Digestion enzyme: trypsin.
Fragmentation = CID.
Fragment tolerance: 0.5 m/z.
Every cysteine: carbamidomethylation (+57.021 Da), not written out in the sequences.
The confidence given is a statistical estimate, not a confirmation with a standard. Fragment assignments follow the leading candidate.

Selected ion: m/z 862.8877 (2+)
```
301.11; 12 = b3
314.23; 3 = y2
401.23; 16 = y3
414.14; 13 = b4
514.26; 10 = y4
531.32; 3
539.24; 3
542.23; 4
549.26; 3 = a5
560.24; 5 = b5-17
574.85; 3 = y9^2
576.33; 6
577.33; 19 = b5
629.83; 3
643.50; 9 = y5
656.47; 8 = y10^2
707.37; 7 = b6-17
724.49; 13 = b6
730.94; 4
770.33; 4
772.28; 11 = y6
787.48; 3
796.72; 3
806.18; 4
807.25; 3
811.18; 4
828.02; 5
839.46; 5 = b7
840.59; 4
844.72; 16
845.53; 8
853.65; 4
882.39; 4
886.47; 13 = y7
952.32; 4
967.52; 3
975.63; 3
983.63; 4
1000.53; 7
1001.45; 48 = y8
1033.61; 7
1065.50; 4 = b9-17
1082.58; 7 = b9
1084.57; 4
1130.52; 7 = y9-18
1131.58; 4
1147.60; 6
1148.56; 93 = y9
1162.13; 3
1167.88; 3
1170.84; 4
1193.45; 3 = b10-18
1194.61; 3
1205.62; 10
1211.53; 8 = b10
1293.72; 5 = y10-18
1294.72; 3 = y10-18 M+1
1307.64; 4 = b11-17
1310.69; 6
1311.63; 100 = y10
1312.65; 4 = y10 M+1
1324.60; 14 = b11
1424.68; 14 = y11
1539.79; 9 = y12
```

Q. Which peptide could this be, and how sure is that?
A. {"NADIYFDNEELSER(+10)": "99%"}

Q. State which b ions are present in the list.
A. b3, b4, b5, b6, b7, b9, b10 and b11.

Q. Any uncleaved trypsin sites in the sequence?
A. None present.

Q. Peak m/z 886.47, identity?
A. Assignment for m/z 886.47: y7, i.e. the last 7 residues (NEELSER), charge 1+.